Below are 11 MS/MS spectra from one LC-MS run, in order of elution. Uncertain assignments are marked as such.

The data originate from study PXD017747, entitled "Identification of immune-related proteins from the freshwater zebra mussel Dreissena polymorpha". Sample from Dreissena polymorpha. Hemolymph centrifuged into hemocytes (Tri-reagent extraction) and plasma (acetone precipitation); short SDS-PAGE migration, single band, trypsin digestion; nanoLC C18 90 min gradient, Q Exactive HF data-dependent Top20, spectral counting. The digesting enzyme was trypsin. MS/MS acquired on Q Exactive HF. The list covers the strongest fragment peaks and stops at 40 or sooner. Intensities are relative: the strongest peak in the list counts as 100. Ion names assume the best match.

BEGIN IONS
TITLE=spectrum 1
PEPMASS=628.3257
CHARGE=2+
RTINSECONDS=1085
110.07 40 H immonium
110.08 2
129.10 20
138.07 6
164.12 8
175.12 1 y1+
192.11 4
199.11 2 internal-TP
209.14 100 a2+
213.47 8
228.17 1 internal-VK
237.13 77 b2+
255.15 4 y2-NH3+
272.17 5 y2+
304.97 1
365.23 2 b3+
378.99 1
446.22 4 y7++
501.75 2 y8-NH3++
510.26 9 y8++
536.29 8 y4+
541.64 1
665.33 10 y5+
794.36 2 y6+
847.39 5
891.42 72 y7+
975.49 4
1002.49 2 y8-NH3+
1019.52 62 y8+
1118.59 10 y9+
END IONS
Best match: HVKPEEYTPR
Match probability: 99%
Mods: none
Calculated mass: 1254.6357 Da
Precursor neutral mass: 1254.637 Da

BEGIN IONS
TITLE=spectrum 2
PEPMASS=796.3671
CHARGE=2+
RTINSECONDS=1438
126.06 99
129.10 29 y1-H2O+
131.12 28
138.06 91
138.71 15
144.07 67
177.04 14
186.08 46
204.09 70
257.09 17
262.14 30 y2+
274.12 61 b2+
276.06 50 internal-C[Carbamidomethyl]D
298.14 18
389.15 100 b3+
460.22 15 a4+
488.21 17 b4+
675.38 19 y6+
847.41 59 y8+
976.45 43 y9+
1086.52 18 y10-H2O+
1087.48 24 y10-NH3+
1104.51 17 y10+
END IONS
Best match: IC[Carbamidomethyl]DVQEGDKADVDK
Match probability: 99%
Mods: carbamidomethylation on C2
Calculated mass: 1590.7196 Da
Protein: Omega-crystallin (DPMN_143512, A0A9D4GGH5)
Species: Dreissena polymorpha
Precursor neutral mass: 1590.720 Da

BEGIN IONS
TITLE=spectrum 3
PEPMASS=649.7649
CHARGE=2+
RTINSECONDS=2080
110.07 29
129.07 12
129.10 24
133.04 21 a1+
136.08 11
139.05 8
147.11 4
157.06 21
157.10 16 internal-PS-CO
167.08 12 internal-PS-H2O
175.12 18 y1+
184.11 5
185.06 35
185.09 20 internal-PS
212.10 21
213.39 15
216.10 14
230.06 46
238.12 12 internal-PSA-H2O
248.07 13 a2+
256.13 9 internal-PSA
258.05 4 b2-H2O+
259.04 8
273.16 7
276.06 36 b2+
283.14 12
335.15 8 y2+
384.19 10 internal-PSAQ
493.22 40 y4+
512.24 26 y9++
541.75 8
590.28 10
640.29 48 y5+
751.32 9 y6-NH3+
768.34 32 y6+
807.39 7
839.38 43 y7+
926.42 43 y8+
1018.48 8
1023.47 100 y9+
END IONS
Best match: C[Carbamidomethyl]DPSAQFGTC[Carbamidomethyl]R
Match probability: 99%
Mods: carbamidomethylation on C1 and carbamidomethylation on C10
Calculated mass: 1297.5180 Da
Protein: Uncharacterized protein (DPMN_176533, A0A9D4EAB5)
Species: Dreissena polymorpha
Precursor neutral mass: 1297.515 Da

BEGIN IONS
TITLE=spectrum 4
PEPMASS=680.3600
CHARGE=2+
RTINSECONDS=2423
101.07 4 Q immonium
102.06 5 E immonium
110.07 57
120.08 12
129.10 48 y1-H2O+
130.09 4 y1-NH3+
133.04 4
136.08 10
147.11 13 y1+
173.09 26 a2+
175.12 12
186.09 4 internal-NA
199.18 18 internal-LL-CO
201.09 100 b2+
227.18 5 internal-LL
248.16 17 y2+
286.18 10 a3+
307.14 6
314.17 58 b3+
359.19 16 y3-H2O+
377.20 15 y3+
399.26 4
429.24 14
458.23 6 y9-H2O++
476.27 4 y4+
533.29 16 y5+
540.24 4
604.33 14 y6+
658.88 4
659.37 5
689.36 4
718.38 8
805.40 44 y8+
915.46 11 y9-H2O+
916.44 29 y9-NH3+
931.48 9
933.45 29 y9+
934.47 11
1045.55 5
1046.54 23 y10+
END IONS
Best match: AELLQSNAGVETK
Match probability: 75%
Next best: AELIQSNAGVETK (25%)
Precursor neutral mass: 1358.705 Da

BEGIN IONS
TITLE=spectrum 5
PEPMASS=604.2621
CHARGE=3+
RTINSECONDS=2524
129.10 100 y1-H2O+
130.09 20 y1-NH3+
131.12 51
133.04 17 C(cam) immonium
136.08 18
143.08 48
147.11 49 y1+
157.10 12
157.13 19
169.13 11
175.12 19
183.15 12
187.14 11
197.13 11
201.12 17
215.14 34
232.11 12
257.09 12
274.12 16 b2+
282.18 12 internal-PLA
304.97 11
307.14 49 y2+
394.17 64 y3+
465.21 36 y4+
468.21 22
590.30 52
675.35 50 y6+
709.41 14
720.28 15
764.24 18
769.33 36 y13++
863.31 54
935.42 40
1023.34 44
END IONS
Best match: LC[Carbamidomethyl]VGRDC[Carbamidomethyl]C[Carbamidomethyl]DPLASC[Carbamidomethyl]K
Match probability: 90%
Mods: carbamidomethylation on C2, carbamidomethylation on C7, carbamidomethylation on C8 and carbamidomethylation on C14
Calculated mass: 1809.7630 Da
Protein: Sushi, von Willebrand factor type A, EGF and pentraxin domain-containing protein 1 (DPMN_082738, A0A9D3Y9T2)
Species: Dreissena polymorpha
Precursor neutral mass: 1809.764 Da

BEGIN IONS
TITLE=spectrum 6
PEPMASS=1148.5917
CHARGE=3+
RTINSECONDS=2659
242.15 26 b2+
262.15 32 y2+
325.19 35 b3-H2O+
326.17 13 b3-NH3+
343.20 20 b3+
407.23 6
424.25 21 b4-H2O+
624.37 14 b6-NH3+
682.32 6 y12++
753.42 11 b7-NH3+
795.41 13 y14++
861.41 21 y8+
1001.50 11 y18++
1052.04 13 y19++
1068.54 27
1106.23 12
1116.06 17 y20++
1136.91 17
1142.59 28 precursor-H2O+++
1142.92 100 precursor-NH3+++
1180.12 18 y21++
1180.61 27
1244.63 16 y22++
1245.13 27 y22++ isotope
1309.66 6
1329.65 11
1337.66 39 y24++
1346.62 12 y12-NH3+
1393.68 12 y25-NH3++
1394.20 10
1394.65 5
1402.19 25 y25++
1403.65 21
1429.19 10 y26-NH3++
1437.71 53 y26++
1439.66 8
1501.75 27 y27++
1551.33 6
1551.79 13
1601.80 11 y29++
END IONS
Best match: QLTVKAEGEEKQTNQAVLISMQRPGSQTESR
Match probability: 99%
Mods: none
Calculated mass: 3442.7474 Da
Protein: Uncharacterized protein (DPMN_108715, A0A9D4K9F4)
Species: Dreissena polymorpha
Precursor neutral mass: 3442.753 Da

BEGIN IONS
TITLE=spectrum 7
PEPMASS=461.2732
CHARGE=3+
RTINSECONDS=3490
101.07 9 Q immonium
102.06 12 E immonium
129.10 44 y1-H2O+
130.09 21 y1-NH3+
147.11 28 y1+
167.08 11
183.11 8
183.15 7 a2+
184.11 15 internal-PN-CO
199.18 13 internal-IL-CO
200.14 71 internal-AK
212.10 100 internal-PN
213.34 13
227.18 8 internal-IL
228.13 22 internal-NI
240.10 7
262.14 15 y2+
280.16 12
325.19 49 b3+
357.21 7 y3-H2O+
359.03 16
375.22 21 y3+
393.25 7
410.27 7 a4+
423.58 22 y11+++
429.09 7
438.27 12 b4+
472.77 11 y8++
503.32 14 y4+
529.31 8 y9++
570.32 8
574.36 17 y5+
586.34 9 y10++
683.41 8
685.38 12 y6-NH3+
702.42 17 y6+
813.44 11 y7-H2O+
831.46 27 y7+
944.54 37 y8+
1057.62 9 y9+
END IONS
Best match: IPNILEQAKLDK
Match probability: 99%
Mods: none
Calculated mass: 1380.7977 Da
Protein: Uncharacterized protein (DPMN_145644, A0A9D4J1D9)
Species: Dreissena polymorpha
Precursor neutral mass: 1380.798 Da

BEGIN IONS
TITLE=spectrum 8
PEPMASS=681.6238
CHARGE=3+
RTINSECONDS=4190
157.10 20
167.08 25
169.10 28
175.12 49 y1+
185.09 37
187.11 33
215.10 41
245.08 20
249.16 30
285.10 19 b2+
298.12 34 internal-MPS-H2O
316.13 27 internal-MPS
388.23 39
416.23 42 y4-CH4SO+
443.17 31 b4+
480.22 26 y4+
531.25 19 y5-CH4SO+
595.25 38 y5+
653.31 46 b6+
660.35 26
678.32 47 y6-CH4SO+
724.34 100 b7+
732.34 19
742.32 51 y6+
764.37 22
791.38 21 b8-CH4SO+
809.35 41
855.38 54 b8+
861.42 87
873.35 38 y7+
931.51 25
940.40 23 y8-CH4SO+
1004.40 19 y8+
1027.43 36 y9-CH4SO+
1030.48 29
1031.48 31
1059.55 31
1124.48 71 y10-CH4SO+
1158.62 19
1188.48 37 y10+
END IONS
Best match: HM[Oxidation]ASPLAMPSMMFDSM[Oxidation]AR
Match probability: 99%
Mods: oxidation on M2 and oxidation on M16
Calculated mass: 2041.8552 Da
Protein: Uncharacterized protein (DPMN_117771, A0A9D4JPL9)
Species: Dreissena polymorpha
Precursor neutral mass: 2041.850 Da

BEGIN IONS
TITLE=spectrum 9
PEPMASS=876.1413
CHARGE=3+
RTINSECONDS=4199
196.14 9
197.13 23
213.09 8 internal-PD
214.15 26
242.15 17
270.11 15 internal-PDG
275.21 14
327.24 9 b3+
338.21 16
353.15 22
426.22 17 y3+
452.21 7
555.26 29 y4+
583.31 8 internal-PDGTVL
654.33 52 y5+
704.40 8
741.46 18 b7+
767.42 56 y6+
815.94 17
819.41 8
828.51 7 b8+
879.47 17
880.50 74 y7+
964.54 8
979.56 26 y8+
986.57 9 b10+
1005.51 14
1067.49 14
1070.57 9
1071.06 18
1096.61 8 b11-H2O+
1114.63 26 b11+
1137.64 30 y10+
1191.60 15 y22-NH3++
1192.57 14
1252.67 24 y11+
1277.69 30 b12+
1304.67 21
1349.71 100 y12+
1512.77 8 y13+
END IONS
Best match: KVVLMGLSGTQYPDGTVLIVENHR
Match probability: 99%
Mods: none
Calculated mass: 2625.3949 Da
Protein: Metalloendopeptidase (DPMN_149958, A0A9D4FCS7)
Species: Dreissena polymorpha
Precursor neutral mass: 2625.402 Da

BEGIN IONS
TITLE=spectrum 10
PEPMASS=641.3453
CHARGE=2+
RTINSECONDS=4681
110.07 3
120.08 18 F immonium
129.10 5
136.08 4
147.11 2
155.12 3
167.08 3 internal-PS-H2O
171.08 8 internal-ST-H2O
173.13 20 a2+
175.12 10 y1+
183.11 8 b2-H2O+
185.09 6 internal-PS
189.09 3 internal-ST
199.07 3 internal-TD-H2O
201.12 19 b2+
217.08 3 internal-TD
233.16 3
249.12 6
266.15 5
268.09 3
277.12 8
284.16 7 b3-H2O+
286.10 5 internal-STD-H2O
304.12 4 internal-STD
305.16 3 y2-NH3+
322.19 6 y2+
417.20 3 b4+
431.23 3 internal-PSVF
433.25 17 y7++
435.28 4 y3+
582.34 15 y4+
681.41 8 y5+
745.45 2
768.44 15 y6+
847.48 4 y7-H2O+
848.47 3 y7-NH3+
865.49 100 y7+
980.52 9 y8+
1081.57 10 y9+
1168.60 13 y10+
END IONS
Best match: ISTDPSVFIFR
Match probability: 99%
Mods: none
Calculated mass: 1280.6765 Da
Precursor neutral mass: 1280.676 Da

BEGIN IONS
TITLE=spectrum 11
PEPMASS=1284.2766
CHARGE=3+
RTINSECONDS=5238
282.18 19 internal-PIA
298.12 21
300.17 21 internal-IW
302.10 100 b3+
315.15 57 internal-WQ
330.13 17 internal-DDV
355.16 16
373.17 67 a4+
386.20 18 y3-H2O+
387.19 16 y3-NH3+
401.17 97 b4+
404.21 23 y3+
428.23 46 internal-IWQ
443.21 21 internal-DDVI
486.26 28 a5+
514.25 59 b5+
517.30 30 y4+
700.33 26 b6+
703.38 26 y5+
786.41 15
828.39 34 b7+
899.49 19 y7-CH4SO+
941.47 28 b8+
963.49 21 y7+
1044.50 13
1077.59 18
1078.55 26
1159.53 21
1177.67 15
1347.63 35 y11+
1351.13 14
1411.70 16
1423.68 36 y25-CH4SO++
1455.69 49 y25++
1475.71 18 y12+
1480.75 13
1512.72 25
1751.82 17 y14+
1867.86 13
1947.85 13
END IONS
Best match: ADDVIWQIPIAC[Carbamidomethyl]TSATELDFEKGPDDIM[Oxidation]WLQEK
Match probability: 90%
Mods: carbamidomethylation on C12 and oxidation on M28
Calculated mass: 3849.8117 Da
Protein: Aminopeptidase (DPMN_193970, A0A9D3Y1E4)
Species: Dreissena polymorpha
Precursor neutral mass: 3849.808 Da